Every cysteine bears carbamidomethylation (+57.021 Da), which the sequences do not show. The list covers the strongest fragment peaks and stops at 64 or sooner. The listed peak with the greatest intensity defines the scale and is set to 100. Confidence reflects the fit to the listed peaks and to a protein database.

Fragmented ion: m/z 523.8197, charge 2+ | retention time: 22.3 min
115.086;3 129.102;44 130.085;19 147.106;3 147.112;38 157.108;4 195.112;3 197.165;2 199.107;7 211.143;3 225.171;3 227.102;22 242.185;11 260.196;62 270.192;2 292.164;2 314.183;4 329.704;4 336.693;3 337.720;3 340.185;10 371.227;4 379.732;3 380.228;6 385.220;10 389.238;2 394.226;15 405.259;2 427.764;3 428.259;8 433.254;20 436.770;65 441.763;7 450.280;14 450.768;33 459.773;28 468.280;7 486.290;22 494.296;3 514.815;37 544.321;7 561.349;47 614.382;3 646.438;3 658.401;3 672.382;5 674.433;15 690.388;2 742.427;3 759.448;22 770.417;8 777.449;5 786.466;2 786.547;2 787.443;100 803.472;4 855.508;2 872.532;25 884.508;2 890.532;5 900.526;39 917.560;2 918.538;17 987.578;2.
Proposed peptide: RLYKPELK (very strong, 99%)
Formula: C49H83N13O12
Calculated monoisotopic mass: 1045.6284 Da
Intensity explained: 74%
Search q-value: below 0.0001
Protein match: Ribonucleoside-diphosphate reductase, alpha chain (Fjoh_4065, A5FCJ4)
Location: 57-64
Taxon: Flavobacterium johnsoniae
Neutral mass: 1045.625 Da
Stretches of unproven order: none
Annotated peaks: y1 (147.11) | y2 (260.20) | y3 (389.24) | y4 (486.29) | y5 (614.38) | y6 (777.45) | y7 (890.53) | b2 (270.19) | b3 (433.25) | b4 (561.35) | b5 (658.40) | b5(2+) (329.70) | b6 (787.44) | b6(2+) (394.23) | b7 (900.53) | b7(2+) (450.77) | y1-18 (129.10) | y1-17 (130.09) | y2-18 (242.19) | y3-18 (371.23) | y4-18 (468.28) | b4-17 (544.32) | b6-17 (770.42) | b6-18(2+) (385.22) | b7-18(2+) (441.76) | a3 (405.26) | a6 (759.45) | a7 (872.53) | precursor-18(2+) (514.82) | PE-28 internal (199.11) | PE internal (227.10) | YK internal (292.16) | PEL internal (340.19)

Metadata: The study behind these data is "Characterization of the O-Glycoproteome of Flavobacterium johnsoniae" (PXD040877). The sample under study is from Flavobacterium johnsoniae UW101. The protease here was trypsin. Spectra from Orbitrap Fusion Lumos.